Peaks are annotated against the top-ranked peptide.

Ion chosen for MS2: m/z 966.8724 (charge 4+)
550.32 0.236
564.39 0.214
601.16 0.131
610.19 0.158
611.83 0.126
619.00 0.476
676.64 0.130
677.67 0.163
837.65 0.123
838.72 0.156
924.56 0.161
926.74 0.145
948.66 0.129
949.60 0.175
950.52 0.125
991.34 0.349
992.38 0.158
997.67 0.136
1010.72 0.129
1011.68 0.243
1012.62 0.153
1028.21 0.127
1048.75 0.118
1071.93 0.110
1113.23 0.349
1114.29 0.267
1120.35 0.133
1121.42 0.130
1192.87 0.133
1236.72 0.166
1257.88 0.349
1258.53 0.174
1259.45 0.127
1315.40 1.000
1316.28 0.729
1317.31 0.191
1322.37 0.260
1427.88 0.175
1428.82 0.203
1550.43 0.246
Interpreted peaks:
550.32  y5
610.19  b11^2+
619.00  y11^2+
676.64  y12^2+
837.65  y7
924.56  y8
991.34  b18^2+
1011.68  y9
1012.62  y9 isotope
1048.75  b19^2+
1113.23  b20^2+
1236.72  y11
1257.88  b22^2+
1315.40  b23^2+
1427.88  b25^2+
First choice: DC[Carbamidomethyl]DGGYRPSPLGDSC[Carbamidomethyl]EDVDEC[Carbamidomethyl]EDPQSSC[Propionamide]LGGEC[Carbamidomethyl]K
Confidence in the match: 35%
Next best: anything else, probability 65%

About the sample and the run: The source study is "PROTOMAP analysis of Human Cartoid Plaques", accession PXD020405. Sample source (organism): Homo sapiens. Recorded for this sample: material: carotid atherosclerotic plaque tissue; clinical group: carotid atherosclerosis; method: SDS-PAGE in-gel tryptic digest, label-free LC-MS/MS; fraction: gel band 1. Peptides were produced with trypsin as the protease. Ion dissociation was performed by CID. Fragment m/z values are accurate only to about 0.5.